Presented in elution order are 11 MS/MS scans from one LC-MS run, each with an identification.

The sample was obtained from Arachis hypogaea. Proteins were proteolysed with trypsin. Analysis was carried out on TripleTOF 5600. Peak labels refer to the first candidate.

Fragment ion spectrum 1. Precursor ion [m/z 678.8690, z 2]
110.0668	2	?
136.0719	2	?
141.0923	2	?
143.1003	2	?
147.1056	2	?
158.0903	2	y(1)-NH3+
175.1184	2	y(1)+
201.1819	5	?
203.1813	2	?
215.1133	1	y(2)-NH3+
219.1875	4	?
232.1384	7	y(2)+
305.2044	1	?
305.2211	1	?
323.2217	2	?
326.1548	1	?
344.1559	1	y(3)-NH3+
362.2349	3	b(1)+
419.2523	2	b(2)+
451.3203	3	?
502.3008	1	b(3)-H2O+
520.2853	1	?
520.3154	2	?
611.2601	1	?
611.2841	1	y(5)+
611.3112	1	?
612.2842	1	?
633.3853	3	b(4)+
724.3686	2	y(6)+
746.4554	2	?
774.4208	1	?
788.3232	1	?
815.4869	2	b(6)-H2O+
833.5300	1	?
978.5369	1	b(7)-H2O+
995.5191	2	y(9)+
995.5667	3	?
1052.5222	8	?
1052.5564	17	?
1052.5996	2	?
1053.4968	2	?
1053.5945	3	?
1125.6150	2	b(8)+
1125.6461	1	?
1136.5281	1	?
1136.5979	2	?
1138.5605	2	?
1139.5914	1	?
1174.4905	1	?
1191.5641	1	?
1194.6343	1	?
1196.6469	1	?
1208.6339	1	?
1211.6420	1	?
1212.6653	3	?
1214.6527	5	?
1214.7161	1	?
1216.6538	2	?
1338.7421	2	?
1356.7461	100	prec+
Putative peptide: [+304.2054]-GGTLISYEGR [fairly high]
Mods: an iTRAQ 8-plex tag on the N-terminus
Precursor mass error: -8.6 ppm
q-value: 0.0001
Order taken from the database: T3-L4, S6-E8

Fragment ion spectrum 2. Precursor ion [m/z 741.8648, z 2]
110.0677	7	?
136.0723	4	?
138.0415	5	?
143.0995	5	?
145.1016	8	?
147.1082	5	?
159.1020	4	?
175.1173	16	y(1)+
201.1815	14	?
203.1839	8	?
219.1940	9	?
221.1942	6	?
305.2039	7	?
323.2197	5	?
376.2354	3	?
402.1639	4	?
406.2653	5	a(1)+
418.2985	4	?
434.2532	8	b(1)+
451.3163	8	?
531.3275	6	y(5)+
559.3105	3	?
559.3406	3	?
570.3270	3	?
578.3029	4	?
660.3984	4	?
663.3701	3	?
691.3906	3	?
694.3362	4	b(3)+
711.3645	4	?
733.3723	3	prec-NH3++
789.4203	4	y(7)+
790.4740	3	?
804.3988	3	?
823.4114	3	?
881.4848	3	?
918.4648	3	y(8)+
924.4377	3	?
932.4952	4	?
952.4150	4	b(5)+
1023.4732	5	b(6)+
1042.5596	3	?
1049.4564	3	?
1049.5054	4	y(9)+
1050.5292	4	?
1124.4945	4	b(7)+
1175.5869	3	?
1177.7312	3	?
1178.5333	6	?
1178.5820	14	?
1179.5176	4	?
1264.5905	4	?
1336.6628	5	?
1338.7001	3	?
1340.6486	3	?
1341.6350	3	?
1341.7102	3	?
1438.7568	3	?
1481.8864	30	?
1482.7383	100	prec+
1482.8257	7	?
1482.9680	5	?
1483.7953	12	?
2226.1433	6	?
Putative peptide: [+304.2054]-EMEEEATALR [fairly high]
Mods: an iTRAQ 8-plex tag on the N-terminus
Precursor mass error: -12.7 ppm
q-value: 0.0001
Order taken from the database: A8-L9

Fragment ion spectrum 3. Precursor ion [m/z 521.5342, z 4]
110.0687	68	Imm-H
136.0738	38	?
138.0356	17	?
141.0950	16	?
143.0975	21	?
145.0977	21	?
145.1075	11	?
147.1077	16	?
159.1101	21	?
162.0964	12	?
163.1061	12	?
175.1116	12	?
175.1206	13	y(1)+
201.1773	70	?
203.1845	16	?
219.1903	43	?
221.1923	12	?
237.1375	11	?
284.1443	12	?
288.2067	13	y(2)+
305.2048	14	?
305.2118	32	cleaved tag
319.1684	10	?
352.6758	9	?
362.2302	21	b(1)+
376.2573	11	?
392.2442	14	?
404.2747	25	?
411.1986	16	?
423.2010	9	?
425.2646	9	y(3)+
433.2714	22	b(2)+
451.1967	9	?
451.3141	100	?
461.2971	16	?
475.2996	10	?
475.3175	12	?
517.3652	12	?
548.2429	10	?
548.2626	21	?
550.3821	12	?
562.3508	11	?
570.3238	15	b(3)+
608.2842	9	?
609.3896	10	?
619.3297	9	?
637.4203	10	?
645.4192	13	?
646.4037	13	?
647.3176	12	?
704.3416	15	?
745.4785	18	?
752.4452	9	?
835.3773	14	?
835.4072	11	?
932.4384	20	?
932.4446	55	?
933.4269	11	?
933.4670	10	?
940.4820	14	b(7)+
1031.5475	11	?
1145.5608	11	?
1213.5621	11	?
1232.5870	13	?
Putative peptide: [+304.2054]-GAHQGQGLGNSFLSHIR [fairly high]
Mods: an iTRAQ 8-plex tag on the N-terminus
Precursor mass error: +2.5 ppm
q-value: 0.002
Order taken from the database: Q4-G7, L8-S14

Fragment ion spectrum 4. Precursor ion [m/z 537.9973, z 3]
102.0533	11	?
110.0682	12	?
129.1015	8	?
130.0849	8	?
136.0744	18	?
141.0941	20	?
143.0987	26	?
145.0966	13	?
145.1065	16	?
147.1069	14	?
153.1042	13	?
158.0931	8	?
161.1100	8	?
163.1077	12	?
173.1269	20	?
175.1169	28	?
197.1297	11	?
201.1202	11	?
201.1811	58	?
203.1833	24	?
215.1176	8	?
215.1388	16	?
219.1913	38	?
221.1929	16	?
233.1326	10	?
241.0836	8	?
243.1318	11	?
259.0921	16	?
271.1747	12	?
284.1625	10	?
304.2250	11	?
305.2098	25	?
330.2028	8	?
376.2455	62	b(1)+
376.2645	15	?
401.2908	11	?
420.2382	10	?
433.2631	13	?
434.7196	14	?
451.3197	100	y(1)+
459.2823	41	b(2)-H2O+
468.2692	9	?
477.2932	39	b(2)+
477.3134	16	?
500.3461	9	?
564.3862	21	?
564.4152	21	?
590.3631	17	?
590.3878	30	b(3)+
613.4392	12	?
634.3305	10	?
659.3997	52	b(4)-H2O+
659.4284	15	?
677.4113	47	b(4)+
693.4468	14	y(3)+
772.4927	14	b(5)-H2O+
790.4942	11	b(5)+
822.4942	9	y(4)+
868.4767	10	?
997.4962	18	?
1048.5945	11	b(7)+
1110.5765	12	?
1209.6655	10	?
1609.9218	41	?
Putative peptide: [+304.2054]-ATISLEEIK[+304.2054] [high]
Mods: an iTRAQ 8-plex tag on the N-terminus and an iTRAQ 8-plex tag on K9
Precursor mass error: -0.2 ppm
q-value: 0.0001
Order taken from the database: none
Probable co-eluting peptide: [+304.2054]-YREDELVILR (3+), giving 401.29 -> y(3)+, 613.44 -> y(5)+, 997.50 -> b(5)+, 1110.58 -> b(6)+

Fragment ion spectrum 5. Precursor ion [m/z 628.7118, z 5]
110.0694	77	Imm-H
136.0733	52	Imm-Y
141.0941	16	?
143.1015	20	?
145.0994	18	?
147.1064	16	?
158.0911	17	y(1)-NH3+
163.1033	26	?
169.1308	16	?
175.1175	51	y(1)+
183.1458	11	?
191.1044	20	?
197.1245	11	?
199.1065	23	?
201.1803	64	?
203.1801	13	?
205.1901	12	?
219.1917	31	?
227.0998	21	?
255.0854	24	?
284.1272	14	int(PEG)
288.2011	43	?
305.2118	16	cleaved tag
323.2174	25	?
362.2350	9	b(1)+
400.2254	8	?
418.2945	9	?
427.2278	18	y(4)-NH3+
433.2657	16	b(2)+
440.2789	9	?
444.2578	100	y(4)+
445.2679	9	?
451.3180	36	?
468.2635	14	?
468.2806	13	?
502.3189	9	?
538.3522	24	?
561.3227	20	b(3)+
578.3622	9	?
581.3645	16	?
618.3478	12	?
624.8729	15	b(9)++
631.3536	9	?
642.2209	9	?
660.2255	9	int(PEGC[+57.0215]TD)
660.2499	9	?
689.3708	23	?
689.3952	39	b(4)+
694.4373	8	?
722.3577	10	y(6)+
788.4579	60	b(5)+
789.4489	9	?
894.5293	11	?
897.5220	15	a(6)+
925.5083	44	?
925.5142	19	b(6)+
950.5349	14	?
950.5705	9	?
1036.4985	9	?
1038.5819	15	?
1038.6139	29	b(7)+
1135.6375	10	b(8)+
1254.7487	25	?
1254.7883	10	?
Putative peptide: [+304.2054]-GAQQVHIPIPEGC[+57.0215]TDPVAENYDPTAR [fairly high]
Mods: an iTRAQ 8-plex tag on the N-terminus and carbamidomethylation on C13
Precursor mass error: -3.8 ppm
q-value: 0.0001
Order taken from the database: P10-N20, Y21-D22, P23-A25

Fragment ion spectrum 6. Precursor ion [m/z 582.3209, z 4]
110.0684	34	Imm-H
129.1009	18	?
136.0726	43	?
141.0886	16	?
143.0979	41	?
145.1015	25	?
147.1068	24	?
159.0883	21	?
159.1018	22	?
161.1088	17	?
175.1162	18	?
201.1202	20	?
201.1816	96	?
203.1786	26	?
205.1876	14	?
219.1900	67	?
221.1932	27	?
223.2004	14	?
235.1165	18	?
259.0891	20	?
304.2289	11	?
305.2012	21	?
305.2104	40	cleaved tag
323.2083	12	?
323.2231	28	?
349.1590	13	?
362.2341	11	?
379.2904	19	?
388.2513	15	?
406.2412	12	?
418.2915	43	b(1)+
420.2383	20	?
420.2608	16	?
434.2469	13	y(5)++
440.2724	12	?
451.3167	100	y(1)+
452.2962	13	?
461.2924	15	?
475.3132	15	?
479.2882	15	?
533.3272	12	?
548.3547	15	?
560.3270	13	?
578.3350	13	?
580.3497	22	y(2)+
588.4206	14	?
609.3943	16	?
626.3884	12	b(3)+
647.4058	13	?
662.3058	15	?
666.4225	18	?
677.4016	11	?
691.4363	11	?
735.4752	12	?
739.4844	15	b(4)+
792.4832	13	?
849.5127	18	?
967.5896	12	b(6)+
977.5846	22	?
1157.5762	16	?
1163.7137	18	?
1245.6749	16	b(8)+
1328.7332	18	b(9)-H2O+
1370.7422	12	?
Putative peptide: [+304.2054]-LHALVEYDTIESAEK[+304.2054] [high]
Mods: an iTRAQ 8-plex tag on the N-terminus and an iTRAQ 8-plex tag on K15
Precursor mass error: -5.7 ppm
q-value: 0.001
Order taken from the database: H2-A3, V5-E6, Y7-D8, T9-I10, E11-A13

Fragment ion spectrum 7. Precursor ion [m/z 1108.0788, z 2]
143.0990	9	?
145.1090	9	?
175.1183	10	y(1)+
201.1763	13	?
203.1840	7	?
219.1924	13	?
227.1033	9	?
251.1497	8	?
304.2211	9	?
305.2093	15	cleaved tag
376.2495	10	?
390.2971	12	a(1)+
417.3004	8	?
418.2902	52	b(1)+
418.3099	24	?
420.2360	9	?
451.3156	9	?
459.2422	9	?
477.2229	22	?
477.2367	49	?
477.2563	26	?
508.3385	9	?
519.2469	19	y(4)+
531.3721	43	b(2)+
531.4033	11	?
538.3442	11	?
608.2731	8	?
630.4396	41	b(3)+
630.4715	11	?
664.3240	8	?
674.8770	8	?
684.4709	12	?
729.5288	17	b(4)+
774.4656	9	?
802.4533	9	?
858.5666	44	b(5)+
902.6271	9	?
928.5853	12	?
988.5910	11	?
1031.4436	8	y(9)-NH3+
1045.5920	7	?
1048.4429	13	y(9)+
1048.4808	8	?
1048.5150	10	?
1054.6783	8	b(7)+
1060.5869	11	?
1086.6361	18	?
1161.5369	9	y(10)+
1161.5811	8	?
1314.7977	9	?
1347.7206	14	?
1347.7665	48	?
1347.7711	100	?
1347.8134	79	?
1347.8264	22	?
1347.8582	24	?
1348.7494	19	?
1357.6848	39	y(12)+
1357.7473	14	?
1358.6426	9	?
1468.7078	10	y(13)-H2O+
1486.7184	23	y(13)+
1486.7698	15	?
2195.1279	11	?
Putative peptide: [+304.2054]-LIVVEPVLPESTDESQR [high]
Mods: an iTRAQ 8-plex tag on the N-terminus
Precursor mass error: -28.0 ppm
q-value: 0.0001
Order taken from the database: P6-V7, P9-D13, E14-Q16

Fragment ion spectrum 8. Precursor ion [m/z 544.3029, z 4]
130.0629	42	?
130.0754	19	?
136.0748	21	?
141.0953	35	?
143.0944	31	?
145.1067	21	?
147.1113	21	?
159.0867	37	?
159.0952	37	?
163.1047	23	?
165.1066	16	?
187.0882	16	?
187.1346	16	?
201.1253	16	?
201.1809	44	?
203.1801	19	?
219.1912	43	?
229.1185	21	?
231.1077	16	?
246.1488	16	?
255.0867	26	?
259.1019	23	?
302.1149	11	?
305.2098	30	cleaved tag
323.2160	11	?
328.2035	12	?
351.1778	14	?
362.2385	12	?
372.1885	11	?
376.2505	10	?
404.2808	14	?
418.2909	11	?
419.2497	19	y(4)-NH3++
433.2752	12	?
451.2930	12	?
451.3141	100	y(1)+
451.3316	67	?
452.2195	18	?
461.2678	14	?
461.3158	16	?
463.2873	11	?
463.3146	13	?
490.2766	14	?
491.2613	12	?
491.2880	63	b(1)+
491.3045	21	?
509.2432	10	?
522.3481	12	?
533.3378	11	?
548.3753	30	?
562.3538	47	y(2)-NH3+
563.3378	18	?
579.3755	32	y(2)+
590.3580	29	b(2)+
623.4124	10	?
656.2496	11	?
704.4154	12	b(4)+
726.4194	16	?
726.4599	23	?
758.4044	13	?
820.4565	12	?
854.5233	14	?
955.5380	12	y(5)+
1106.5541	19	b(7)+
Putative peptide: [+304.2054]-WVGGTWDLTQFQK[+304.2054] [high]
Mods: an iTRAQ 8-plex tag on the N-terminus and an iTRAQ 8-plex tag on K13
Precursor mass error: +2.0 ppm
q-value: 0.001
Order taken from the database: T5-D7, T9-F11

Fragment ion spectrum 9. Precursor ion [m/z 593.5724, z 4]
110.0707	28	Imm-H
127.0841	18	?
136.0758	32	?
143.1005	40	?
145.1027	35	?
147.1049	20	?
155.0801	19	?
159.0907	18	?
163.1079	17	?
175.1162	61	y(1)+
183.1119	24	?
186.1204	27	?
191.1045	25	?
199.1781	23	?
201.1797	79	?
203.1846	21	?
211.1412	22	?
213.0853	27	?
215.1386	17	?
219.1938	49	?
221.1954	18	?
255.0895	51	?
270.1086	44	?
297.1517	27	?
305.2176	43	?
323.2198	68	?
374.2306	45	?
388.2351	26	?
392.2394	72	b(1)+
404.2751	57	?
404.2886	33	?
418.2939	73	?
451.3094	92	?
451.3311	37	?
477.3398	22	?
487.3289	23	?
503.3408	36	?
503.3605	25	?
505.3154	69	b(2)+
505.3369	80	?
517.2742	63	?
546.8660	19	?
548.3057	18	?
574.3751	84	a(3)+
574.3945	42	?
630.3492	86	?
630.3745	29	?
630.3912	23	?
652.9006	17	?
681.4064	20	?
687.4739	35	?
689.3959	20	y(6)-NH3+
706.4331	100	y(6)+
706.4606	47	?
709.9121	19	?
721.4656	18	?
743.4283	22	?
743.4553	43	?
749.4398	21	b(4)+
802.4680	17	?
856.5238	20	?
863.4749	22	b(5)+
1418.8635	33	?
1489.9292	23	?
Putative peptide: [+304.2054]-SLPFNVTEGPDGFPLIHAR [fairly high]
Mods: an iTRAQ 8-plex tag on the N-terminus
Precursor mass error: -1.4 ppm
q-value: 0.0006
Order taken from the database: P3-F4, V6-F13, P14-A18

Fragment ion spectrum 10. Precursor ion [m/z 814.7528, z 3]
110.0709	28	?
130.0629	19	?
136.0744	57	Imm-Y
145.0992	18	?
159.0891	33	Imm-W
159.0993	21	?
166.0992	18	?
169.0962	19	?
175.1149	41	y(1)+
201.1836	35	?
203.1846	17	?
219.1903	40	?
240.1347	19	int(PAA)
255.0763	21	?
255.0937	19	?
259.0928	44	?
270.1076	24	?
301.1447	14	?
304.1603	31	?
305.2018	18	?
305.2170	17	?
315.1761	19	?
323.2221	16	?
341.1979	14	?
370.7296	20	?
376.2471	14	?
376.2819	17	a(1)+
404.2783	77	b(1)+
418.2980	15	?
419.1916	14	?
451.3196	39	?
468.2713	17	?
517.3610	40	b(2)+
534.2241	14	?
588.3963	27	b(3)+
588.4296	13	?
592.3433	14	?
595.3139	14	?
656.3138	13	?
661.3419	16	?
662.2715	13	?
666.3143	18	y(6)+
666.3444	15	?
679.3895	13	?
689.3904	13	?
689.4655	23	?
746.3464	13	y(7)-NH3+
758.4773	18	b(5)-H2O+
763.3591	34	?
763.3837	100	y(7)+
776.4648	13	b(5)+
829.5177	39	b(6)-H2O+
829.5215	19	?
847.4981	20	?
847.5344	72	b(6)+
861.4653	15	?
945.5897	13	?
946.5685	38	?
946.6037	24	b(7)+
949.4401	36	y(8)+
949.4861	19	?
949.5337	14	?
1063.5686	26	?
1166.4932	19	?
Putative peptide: [+304.2054]-VIATSAVFGTEIWPAAEYGR [fairly high]
Mods: an iTRAQ 8-plex tag on the N-terminus
Precursor mass error: -21.8 ppm
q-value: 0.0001
Order taken from the database: T4-S5, F8-I12, A15-G19

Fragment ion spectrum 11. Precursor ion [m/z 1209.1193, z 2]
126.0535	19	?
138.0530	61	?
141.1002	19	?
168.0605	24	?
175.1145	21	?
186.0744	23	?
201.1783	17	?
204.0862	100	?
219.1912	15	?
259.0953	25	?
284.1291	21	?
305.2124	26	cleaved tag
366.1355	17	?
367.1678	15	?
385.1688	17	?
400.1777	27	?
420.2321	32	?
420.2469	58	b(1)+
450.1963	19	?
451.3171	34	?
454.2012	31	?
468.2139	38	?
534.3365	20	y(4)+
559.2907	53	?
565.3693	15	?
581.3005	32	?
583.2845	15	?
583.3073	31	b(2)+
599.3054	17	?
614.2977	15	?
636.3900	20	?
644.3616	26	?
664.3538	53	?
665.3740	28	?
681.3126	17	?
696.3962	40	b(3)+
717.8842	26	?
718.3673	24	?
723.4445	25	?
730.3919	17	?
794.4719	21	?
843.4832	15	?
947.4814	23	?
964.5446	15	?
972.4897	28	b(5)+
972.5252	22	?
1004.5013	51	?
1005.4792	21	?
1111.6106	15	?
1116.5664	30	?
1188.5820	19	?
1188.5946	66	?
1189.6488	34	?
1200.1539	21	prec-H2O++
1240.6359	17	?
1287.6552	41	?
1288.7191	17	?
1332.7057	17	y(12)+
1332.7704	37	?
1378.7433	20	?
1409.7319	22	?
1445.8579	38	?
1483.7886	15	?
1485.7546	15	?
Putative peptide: [+304.2054]-DYIFELGENVGQTIIFVR [fairly high]
Mods: an iTRAQ 8-plex tag on the N-terminus
Precursor mass error: -29.1 ppm
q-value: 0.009
Order taken from the database: F4-E5, G7-I14, I15-R18